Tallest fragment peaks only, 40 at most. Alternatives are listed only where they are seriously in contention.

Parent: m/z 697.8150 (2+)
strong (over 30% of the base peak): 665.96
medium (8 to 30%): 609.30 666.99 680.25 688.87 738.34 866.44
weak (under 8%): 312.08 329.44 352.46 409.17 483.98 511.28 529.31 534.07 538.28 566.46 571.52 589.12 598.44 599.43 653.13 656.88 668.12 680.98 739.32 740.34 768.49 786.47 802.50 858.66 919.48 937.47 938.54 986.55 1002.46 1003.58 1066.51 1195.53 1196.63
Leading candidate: AQEEAKEAEM[+15.9949]SR
Estimated probability: 99%
Alternative assignments: none in contention
Modified residues: oxidation on M10 | Formula: C54H91N17O24S | Calculated monoisotopic mass: 1393.6144 Da | Explained intensity: 38% | Protein: DnaJ homolog subfamily C member 9 (DNAJC9, Q8WXX5) | Protein positions: 193-204 | Order taken from the database: A1-Q2, M10-R12
Annotation: 409.17 = y3 | 538.28 = y4 | 609.30 = y5 | 738.34 = y6 | 866.44 = y7 | 937.47 = y8 | 1066.51 = y9 | 1195.53 = y10 | 598.44 = y10(2+) | 529.31 = b5 | 786.47 = b7 | 986.55 = b9 | 919.48 = y8-18 | 312.08 = b3-17 | 511.28 = b5-18 | 768.49 = b7-18 | 688.87 = prec-18(2+) | 739.32 = y6+i | 938.54 = y8+i | 1196.63 = y10+i

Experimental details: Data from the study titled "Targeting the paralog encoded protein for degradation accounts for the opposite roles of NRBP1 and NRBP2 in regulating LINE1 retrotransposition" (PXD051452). The sample was obtained from Homo sapiens. CHAPS lysis, anti-NRBP1/2 or IgG immunoprecipitation on Protein G Dynabeads, 4–12% Bis-Tris gel, in-gel trypsin digestion; nanoLC C18 on LTQ Orbitrap XL (TOP5) or Orbitrap Elite (TOP25), data-dependent acquisition. Experimental condition: strain: MCF-7; material: cells; extract: immunoprecipitate, in-gel trypsin digest. For digestion, trypsin was used. Fragment m/z values are accurate only to about 0.5.